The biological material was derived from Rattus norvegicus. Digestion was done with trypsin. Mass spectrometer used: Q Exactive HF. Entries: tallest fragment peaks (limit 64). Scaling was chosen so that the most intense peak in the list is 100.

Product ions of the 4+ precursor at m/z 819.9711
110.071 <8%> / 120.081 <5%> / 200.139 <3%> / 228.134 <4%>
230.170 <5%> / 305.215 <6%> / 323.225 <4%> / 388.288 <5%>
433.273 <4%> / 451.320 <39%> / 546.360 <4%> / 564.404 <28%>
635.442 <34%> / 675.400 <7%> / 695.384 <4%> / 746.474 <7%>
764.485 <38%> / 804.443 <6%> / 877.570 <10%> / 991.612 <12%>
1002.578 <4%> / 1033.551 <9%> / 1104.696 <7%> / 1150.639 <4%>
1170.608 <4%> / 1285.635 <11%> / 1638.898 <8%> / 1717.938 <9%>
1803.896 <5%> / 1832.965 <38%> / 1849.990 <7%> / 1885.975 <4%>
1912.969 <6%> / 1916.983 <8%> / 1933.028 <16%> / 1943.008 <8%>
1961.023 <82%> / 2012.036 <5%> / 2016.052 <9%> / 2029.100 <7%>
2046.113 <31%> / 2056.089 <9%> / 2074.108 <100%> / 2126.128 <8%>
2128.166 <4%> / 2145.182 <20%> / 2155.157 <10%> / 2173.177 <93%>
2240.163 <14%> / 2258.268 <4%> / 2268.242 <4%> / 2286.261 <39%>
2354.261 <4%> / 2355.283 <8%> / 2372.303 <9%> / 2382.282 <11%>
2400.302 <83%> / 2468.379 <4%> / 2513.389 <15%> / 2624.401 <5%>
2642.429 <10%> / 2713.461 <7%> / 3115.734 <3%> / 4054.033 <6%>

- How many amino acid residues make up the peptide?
  Length: 20 residues.

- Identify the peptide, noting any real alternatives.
  [TMTpro]-QLEETQHDK[TMTpro]DQLVLNIEALK[TMTpro] (firm)

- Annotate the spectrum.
  m/z 110.071: imm(H)
m/z 200.139: int LN-28
m/z 228.134: int LN
m/z 305.215: whole tag
m/z 433.273: b1
m/z 451.320: y1
m/z 546.360: b2
m/z 564.404: y2
m/z 635.442: y3
m/z 675.400: b3
m/z 746.474: y4-18
m/z 764.485: y4
m/z 804.443: b4
m/z 877.570: y5
m/z 991.612: y6
m/z 1033.551: b6
m/z 1104.696: y7
m/z 1170.608: b7
m/z 1285.635: b8
m/z 1717.938: b9
m/z 1832.965: b10
m/z 1933.028: a11
m/z 1943.008: b11-18
m/z 1961.023: b11
m/z 2046.113: a12
m/z 2056.089: b12-18
m/z 2074.108: b12
m/z 2145.182: a13
m/z 2155.157: b13-18
m/z 2173.177: b13
m/z 2258.268: a14
m/z 2268.242: b14-18
m/z 2286.261: b14
m/z 2372.303: a15
m/z 2382.282: b15-18
m/z 2400.302: b15
m/z 2513.389: b16
m/z 2624.401: b17-18
m/z 2642.429: b17
m/z 2713.461: b18

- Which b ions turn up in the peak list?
  b1, b2, b3, b4, b6, b7, b8, b9, b10, b11, b12, b13, b14, b15, b16, b17 and b18.

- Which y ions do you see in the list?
  y1, y2, y3, y4, y5, y6 and y7.